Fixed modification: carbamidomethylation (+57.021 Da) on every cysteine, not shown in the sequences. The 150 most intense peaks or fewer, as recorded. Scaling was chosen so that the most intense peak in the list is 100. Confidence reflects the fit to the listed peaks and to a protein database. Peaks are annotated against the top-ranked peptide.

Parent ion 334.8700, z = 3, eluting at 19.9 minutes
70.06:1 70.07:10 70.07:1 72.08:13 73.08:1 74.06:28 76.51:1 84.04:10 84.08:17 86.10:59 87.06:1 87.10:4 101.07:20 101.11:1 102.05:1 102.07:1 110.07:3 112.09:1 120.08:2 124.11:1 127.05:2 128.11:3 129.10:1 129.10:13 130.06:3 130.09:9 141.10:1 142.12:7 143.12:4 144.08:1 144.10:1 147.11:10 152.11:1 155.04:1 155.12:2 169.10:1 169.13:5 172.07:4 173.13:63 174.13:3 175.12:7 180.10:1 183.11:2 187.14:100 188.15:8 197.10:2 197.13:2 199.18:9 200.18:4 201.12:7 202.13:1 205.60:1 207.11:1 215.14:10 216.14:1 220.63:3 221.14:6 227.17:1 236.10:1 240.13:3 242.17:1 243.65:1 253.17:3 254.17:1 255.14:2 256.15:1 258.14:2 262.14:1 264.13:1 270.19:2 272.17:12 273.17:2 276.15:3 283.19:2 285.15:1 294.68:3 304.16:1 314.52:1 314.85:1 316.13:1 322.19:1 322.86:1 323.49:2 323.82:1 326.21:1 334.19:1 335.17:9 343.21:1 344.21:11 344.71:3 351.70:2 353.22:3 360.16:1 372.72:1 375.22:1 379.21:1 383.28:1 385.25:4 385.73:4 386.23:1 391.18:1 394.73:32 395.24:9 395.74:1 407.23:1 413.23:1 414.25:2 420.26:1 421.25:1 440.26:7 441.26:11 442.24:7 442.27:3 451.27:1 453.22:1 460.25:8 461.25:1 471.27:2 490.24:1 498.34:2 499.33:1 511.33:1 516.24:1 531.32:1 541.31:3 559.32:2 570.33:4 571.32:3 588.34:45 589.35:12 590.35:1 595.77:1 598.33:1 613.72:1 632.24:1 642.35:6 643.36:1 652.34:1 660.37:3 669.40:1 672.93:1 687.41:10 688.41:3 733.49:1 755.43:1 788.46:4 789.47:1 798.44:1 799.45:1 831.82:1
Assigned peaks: 72.08 imm. V | 73.08 imm. V iso1 | 74.06 y1^2 | 84.08 imm. K-NH3 | 86.10 imm. L/I | 87.10 imm. L/I iso1 | 101.11 imm. K | 112.09 imm. R-NH3 | 129.10 y1-H2O | 130.09 y1-NH3 | 147.11 y1 | 173.13 internal-TV-CO | 174.13 internal-TV-CO iso1 | 183.11 internal-TV-H2O | 187.14 a2 | 188.15 a2 iso1 | 197.13 b2-H2O | 201.12 internal-TV | 202.13 internal-TV iso1 | 215.14 b2 | 216.14 b2 iso1 | 240.13 internal-TVG-H2O | 258.14 internal-TVG | 262.14 y2 | 270.19 internal-RL | 294.68 y5^2 | 344.21 y6^2 | 344.71 y6^2 iso1 | 375.22 y3 | 385.73 y7-H2O^2 | 386.23 y7-H2O^2 iso1 | 394.73 y7^2 | 395.24 y7^2 iso1 | 395.74 y7^2 iso2 | 414.25 internal-TVGR | 442.24 internal-GRLD | 451.27 y8^2 | 531.32 y4 | 570.33 y5-H2O | 571.32 y5-NH3 | 588.34 y5 | 589.35 y5 iso1 | 590.35 y5 iso2 | 669.40 y6-H2O | 687.41 y6 | 688.41 y6 iso1 | 788.46 y7 | 789.47 y7 iso1
Peptide call: TITVGRLDK
Match confidence: high
Modified residues: none
Molecular formula: C43H79N13O14
Monoisotopic mass: 1001.5869 Da
Matched intensity: 69%
Bonds covered: 8 of 8
Source protein: Splicing factor, arginine/serine-rich 19 (SCAF1, Q9H7N4)
Location: 704-712
Neutral mass: 1001.588 Da
Order taken from the database: none

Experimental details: Sample species: Homo sapiens. Recorded for this sample: strain: HEK293T; material: cells. Digestion enzyme: trypsin. Fragmentation: HCD.